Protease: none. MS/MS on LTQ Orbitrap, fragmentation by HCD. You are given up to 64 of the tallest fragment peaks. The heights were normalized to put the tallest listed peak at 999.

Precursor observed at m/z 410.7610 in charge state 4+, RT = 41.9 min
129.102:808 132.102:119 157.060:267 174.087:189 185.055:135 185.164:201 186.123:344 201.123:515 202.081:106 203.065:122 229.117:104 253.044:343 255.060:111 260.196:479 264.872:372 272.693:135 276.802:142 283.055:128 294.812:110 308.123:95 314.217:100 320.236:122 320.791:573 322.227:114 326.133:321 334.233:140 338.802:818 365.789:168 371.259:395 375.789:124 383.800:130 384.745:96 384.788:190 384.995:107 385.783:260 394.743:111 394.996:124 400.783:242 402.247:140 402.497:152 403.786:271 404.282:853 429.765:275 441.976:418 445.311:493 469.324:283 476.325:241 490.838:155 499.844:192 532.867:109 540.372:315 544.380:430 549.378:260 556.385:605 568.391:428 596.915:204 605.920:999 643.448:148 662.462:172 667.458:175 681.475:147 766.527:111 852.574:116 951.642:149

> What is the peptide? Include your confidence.
  NSDIVIRAKVVGKKL [near certain]

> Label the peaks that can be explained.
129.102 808 none
132.102 119 y1
157.060 267 none
174.087 189 a2
185.055 135 b2-NH3
185.164 201 none
186.123 344 none
201.123 515 none
202.081 106 b2
203.065 122 none
229.117 104 none
253.044 343 none
255.060 111 none
260.196 479 y2
264.872 372 none
272.693 135 y5++
276.802 142 none
283.055 128 none
294.812 110 none
308.123 95 none
314.217 100 internal GKK
320.236 122 none
320.791 573 none
322.227 114 y6++
326.133 321 none
334.233 140 none
338.802 818 none
365.789 168 none
371.259 395 y10+++
375.789 124 none
383.800 130 none
384.745 96 none
384.788 190 none
384.995 107 none
385.783 260 none
394.743 111 none
394.996 124 none
400.783 242 none
402.247 140 none
402.497 152 none
403.786 271 none
404.282 853 y11+++
429.765 275 none
441.976 418 y12+++
445.311 493 y4
469.324 283 internal IRAK
476.325 241 none
490.838 155 none
499.844 192 y9++
532.867 109 none
540.372 315 none
544.380 430 y5
549.378 260 none
556.385 605 y10++
568.391 428 none
596.915 204 none
605.920 999 y11++
643.448 148 y6
662.462 172 y12++
667.458 175 none
681.475 147 none
766.527 111 none
852.574 116 none
951.642 149 none

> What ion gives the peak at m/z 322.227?
Assignment for m/z 322.227: y6++, i.e. the last 6 residues (VVGKKL), charge 2+.